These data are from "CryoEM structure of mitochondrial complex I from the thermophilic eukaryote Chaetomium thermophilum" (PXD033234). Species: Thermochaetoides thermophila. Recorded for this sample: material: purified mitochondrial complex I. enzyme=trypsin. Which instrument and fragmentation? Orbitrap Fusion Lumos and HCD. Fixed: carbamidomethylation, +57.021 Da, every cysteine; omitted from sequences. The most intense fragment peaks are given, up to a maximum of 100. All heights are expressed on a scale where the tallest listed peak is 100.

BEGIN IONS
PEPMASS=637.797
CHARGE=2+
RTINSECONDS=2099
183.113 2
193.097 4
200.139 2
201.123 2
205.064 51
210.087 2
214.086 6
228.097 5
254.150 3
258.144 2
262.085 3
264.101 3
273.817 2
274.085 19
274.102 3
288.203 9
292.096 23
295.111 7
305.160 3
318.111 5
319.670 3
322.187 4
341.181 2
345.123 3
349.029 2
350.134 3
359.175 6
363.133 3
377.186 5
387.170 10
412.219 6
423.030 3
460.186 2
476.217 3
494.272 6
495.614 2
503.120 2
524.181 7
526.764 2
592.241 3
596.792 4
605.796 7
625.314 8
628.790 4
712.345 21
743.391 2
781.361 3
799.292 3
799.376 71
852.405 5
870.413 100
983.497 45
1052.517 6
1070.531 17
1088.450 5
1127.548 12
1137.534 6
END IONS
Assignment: M[+15.9949]GSIASSMATFR
Estimated confidence: 99%
PTMs: oxidation on M1; From protein: Mitochondrial import receptor subunit-like protein (CTHT_0062880, G0SE88); Residues whose order the peaks leave open: A9-T10, F11-R12
Explained peaks: y(8) at 870.413 | y(7) at 799.376 | b(2) at 205.064 | y(9) at 983.497 | b(3) at 292.096 | y(6) at 712.345 | b(3)-18 at 274.085 | y(10) at 1070.531 | y(11) at 1127.548 | b(4)-18 at 387.170 | y(5) at 625.314 | prec-64(2+) at 605.796 | y(4) at 494.272 | y(10)-18 at 1052.517 | b(5)-64 at 412.219 | y(8)-18 at 852.405 | b(3)-64 at 228.097 | y(2) at 322.187 | prec-18(2+) at 628.790 | a(3) at 264.101 | b(5) at 476.217 | y(2)-17 at 305.160 | y(7)-18 at 781.361 | y(10)-18(2+) at 526.764 | int SI at 201.123 | b(4)-64 at 341.181 | int GSI at 258.144 | int SI-18 at 183.113